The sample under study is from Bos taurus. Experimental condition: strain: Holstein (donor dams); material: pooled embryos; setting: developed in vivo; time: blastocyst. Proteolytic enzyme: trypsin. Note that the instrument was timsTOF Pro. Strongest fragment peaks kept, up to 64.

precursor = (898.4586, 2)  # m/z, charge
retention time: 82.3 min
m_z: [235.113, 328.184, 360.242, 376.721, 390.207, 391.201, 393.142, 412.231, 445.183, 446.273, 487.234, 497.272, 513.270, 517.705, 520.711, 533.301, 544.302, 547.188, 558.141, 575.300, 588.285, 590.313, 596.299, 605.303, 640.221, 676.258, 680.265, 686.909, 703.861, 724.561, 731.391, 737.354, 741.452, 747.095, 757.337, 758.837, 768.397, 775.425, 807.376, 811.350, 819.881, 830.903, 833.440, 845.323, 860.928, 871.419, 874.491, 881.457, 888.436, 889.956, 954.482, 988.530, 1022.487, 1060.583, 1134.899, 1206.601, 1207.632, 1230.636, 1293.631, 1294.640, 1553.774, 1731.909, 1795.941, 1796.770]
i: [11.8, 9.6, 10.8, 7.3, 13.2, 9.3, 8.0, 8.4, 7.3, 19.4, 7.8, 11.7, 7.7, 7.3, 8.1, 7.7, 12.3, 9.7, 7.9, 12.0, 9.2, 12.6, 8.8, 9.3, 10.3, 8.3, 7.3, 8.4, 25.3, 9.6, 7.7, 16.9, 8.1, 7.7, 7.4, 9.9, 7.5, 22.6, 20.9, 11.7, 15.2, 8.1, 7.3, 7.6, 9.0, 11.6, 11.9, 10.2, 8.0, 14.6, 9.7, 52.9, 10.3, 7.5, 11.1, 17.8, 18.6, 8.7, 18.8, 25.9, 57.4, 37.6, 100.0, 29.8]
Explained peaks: 446.27: y4 | 533.30: y5 +S | 775.43: y7 +EL | 874.49: y8 +V | 988.53: y9 +N | 1206.60: y11 +M(+15.99)A | 1293.63: y12 +S | 703.86: y13++ +L | 1553.77: y14 +F | 590.31: b5 | 737.35: b6 +M(+15.99) | 768.40: y14-H2O++ | 889.96: precursor-NH3++ | 1294.64: y12 iso1
Likeliest peptide: LEFLSM(+15.99)ANVELSSLAR, high
Molecular formula: C78H130N20O26S
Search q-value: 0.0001
From protein: Acidic leucine-rich nuclear phosphoprotein 32 family member (ANP32E, Q0VCH0)
Location: 44-59
Taxon: Bos taurus
Residues the ladder does not order: L1-E2, E10-L11, S13-R16